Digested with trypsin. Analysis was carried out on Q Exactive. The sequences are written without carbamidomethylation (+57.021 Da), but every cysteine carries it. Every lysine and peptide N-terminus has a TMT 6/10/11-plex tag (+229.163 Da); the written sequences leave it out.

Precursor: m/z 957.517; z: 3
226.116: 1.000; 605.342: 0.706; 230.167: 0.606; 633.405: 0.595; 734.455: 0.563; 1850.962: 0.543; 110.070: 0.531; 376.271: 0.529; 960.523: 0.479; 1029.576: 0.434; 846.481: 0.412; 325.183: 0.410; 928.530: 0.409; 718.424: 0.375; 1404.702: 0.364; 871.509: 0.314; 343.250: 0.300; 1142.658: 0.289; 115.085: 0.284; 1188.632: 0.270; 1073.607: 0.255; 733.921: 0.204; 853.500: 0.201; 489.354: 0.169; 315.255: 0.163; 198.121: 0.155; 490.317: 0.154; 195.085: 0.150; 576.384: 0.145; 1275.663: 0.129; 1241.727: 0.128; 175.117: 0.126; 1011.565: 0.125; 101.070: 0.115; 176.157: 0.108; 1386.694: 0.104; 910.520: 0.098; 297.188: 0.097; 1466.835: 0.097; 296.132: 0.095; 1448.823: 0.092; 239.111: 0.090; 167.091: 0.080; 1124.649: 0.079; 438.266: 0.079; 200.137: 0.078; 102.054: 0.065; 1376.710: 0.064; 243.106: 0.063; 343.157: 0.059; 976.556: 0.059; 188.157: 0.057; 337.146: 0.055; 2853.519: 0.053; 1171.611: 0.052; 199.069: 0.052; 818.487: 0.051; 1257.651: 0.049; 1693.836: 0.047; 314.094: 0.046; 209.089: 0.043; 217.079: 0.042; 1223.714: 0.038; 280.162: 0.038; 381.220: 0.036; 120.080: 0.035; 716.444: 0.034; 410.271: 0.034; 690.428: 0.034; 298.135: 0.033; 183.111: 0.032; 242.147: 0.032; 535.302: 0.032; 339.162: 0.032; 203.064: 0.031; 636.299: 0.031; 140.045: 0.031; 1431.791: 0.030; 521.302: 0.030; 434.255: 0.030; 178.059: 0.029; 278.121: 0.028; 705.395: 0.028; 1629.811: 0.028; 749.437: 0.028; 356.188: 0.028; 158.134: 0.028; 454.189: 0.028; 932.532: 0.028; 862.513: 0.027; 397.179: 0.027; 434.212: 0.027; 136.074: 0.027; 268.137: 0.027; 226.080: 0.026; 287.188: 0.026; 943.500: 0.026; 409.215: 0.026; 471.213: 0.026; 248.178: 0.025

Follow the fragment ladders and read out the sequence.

The precursor at m/z 957.517 with charge 3+ has a neutral mass of 2869.529 Da.

We read the y series from the C-terminus, starting from water plus a proton (19.018):
y1 376.271: +357.253 = K(+229.16)
y2 489.354: +113.083 = L/I
y3 576.384: +87.030 = S
y4 633.405: +57.021 = G
y5 734.455: +101.050 = T
y6 871.509: +137.054 = H
y7 928.530: +57.021 = G
y8 1029.576: +101.046 = T
y9 1142.658: +113.082 = L/I
y10 1241.727: +99.069 = V
y12 1466.835: +225.108 = a gap, perhaps P + Q
Interval from the last y ion to the full peptide (MH+): 1403.70 = a gap, not read here

b series, read from the N-terminus, beginning at a proton (1.007):
b1 343.250: +342.243 = L/I with the terminal +229.16
b2 490.317: +147.067 = F
b3 605.342: +115.025 = D
b4 718.424: +113.082 = L/I
b5 846.481: +128.057 = Q
b6 960.523: +114.042 = N
b7 1073.607: +113.084 = L/I
b8 1188.632: +115.025 = D
b9 1275.663: +87.031 = S
b10 1404.702: +129.039 = E
b12 1629.811: +225.109 = a gap, perhaps P + Q

These singly charged ions give only part of the sequence: LFDLQNLDSE<225.109>VLTGHTGSLK. Leu and Ile weigh the same, so both are written L.

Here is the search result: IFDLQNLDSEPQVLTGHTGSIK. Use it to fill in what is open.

PQ accounts for the 225.109 gap (calc. 225.111).
Calculated mass 2869.559 Da; observed 2869.529 Da.

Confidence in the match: very high
Labelled peaks: {"y1": 376.271, "y2": 489.354, "y3": 576.384, "y4": 633.405, "y5": 734.455, "y6": 871.509, "y7": 928.530, "y8": 1029.576, "y9": 1142.658, "y10": 1241.727, "y12": 1466.835, "y12^2": 733.921, "b1": 343.250, "b2": 490.317, "b3": 605.342, "b4": 718.424, "b5": 846.481, "b6": 960.523, "b7": 1073.607, "b8": 1188.632, "b9": 1275.663, "b10": 1404.702, "b12": 1629.811, "y5-H2O": 716.444, "y6-H2O": 853.500, "y7-H2O": 910.520, "y8-H2O": 1011.565, "y9-H2O": 1124.649, "y10-H2O": 1223.714, "y12-H2O": 1448.823, "b6-NH3": 943.500, "b8-NH3": 1171.611, "b9-H2O": 1257.651, "b10-H2O": 1386.694, "a1": 315.255, "a4": 690.428, "a5": 818.487, "a6": 932.532, "a10": 1376.710, "int GH-CO": 167.091, "int GH": 195.085, "int PQ-CO": 198.121, "int SE-H2O": 199.069, "int DS": 203.064, "int SE": 217.079, "int PQ": 226.116, "int HT": 239.111, "int LQ": 242.147, "int QN": 243.106, "int TGH-H2O": 278.121, "int TGH": 296.132, "int PQV": 325.183, "int NLD": 343.157, "int LQN": 356.188, "int TGHT": 397.179, "int LTGH": 409.215, "int PQVL": 438.266, "int DLQN": 471.213, "imm(Q)": 101.070, "imm(E)": 102.054, "imm(H)": 110.070, "imm(F)": 120.080, "whole tag": 230.167}